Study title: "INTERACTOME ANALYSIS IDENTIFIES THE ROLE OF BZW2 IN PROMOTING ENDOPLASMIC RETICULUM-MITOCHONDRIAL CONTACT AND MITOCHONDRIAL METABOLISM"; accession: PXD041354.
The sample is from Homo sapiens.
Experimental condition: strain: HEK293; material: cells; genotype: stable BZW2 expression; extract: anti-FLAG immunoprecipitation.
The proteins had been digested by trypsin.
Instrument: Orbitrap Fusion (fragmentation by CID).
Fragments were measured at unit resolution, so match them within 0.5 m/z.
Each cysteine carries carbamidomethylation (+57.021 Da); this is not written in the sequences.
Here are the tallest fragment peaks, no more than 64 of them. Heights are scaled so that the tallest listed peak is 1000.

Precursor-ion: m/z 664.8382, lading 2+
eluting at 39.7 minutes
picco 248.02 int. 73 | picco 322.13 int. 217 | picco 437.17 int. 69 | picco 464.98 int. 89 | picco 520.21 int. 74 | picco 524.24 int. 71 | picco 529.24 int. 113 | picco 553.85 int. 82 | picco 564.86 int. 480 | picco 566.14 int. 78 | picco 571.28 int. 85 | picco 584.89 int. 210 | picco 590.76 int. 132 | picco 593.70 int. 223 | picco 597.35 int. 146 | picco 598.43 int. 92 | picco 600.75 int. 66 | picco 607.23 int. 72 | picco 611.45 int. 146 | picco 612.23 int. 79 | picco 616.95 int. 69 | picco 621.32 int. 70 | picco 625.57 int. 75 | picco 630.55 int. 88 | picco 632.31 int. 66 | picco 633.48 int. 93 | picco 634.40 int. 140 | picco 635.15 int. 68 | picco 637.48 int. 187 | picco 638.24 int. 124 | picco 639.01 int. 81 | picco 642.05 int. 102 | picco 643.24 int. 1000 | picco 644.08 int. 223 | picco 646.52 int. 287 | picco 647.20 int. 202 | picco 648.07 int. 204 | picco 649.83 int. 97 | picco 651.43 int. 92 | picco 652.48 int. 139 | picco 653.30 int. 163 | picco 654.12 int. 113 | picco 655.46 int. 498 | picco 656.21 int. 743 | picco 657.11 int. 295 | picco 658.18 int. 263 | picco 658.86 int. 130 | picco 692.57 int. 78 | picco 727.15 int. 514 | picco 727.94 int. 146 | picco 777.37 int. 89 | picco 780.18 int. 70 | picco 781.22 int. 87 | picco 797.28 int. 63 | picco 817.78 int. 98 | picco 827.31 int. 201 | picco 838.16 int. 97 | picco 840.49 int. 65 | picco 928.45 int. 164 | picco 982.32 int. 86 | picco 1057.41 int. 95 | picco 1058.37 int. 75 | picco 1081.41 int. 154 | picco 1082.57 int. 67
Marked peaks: [(248.02, "y2 +TK"), (597.35, "y5 +HLV"), (827.31, "y7 +TE"), (928.45, "y8 +T"), (464.98, "y8(2+)"), (1057.41, "y9 +E"), (529.24, "y9(2+)"), (593.70, "y10(2+) +E"), (982.32, "b8"), (1081.41, "b9 +V"), (520.21, "y9-H2O(2+)"), (655.46, "prec-H2O(2+)"), (1058.37, "y9+i"), (1082.57, "b9+i")]
Sequence: (carb)-VEETTEHLVTK (prob. 85%); else another sequence or form (prob. 15%)
Molecular formula: C56H93N15O22; Mass error: -0.1 ppm; Bond coverage: 7 of 10; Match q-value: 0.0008; Protein match: Kinesin-like protein KIF11 (KIF11, P52732); Protein's organism: Homo sapiens; Observed mass: 1327.662 Da; Stretches of unproven order: T5-E6, H7-L8, T10-K11